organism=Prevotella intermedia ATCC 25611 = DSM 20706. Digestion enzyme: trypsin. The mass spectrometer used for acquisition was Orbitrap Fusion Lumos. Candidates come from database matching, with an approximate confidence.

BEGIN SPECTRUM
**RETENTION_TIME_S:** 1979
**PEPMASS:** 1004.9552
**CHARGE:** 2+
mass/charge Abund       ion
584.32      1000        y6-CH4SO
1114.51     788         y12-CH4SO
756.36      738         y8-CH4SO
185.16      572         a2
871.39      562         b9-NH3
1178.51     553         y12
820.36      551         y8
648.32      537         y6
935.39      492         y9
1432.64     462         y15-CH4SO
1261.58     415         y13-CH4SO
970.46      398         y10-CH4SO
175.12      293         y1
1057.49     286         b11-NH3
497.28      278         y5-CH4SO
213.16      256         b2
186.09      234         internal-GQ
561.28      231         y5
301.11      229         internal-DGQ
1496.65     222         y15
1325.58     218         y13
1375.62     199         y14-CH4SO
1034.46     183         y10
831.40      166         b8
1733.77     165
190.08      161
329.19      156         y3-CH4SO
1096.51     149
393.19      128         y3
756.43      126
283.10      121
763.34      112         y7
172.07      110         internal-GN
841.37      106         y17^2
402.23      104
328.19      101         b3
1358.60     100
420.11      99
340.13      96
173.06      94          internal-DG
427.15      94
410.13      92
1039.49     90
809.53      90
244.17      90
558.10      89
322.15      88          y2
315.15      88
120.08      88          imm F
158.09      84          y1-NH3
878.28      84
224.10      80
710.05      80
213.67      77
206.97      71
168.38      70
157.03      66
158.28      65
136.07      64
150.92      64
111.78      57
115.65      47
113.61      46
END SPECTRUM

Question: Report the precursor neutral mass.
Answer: The expression (m/z − 1.00728) × 2 evaluates to 2007.896 Da.

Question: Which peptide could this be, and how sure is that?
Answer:
* LVDGQGNFGSVDGDSPAAM(ox)R - 99%

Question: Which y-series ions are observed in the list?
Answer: y1, y2, y3, y5, y6, y7, y8, y9, y10, y12, y13, y15 and y17.

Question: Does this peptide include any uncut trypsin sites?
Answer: No missed sites.

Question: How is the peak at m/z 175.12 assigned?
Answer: m/z 175.12 represents y1, namely the last residue (R), charge 1+.